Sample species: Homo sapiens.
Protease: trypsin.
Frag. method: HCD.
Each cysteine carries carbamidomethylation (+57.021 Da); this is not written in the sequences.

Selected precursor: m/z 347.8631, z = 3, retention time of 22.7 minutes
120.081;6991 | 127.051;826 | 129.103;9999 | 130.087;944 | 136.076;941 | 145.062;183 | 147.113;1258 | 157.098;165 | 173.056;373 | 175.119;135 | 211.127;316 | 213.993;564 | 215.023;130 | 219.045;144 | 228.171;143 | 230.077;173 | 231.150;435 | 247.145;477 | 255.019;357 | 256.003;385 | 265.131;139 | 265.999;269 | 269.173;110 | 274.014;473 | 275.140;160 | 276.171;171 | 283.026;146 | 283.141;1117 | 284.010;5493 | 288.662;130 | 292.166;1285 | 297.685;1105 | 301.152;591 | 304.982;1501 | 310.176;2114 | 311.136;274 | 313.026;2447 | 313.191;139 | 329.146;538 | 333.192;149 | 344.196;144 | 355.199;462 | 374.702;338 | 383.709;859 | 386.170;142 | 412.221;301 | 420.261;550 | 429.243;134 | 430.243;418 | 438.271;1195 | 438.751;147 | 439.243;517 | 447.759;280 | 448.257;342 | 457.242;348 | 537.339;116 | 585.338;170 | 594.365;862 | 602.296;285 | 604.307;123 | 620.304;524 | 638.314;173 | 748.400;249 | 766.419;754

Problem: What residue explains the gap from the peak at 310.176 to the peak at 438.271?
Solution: Subtraction gives 128.095, which matches the residue mass of lysine (K) (128.095).

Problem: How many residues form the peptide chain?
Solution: Residue count: 9.

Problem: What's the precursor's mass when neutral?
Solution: Subtract 1.00728 from the m/z and multiply the result by 3: 1040.567 Da.

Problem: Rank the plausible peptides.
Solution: FKGDGVKYK
Reliability: very high, 99%
Alternatives: none found

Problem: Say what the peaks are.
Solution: 120.081 is Imm-F; 129.103 is y1-H2O+; 130.087 is y1-NH3+; 136.076 is Imm-Y; 147.113 is y1+; 211.127 is y3-NH3++; 230.077 is int(GDG); 269.173 is y4++; 276.171 is b2+; 292.166 is y2-H2O+; 297.685 is y5++; 301.152 is int(KGD); 310.176 is y2+; 329.146 is int(GDGV); 333.192 is b3+; 355.199 is y6++; 374.702 is y7-H2O++; 383.709 is y7++; 420.261 is y3-H2O+; 438.271 is y3+; 438.751 is y8-H2O++; 439.243 is y8-NH3++; 447.759 is y8++; 448.257 is int(GVKY); 537.339 is y4+; 594.365 is y5+; 604.307 is b6+; 748.400 is y7-H2O+; 766.419 is y7+